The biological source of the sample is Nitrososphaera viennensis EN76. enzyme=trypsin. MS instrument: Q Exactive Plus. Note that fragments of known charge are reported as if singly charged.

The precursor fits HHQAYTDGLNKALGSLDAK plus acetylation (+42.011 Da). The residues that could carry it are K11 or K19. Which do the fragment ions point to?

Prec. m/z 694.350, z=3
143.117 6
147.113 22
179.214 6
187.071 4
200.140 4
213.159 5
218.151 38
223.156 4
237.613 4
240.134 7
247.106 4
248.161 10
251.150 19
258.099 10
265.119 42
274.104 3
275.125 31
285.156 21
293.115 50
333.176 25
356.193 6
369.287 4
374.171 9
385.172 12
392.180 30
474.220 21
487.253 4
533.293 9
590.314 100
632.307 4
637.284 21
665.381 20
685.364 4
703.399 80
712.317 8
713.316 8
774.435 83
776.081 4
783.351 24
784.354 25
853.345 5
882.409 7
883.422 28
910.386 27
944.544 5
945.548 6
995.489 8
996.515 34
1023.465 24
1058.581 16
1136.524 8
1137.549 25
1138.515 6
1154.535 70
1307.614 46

The modification sits at K11, so the peptide is HHQAYTDGLNK(ac)ALGSLDAK. When tested against y6 at 590.314, y7 at 703.399 and y8 at 774.435, the placement at K11 holds and the placement at K19 does not.

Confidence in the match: very likely, 90%
Labelled peaks: 143.117 -> K(ac) immonium | 147.113 -> y1 | 187.071 -> int DA | 200.140 -> y2-H2O | 218.151 -> y2 | 237.613 -> b4^2 | 247.106 -> int YT-H2O | 265.119 -> int YT | 274.104 -> int TDG | 275.125 -> b2 | 285.156 -> int NK(ac) | 333.176 -> y3 | 356.193 -> int NK(ac)A | 385.172 -> b3-H2O | 474.220 -> b4 | 533.293 -> y5 | 590.314 -> y6 | 637.284 -> b5 | 703.399 -> y7 | 774.435 -> y8 | 910.386 -> b8 | 944.544 -> y9 | 945.548 -> y9 isotope | 1023.465 -> b9 | 1058.581 -> y10 | 1307.614 -> b11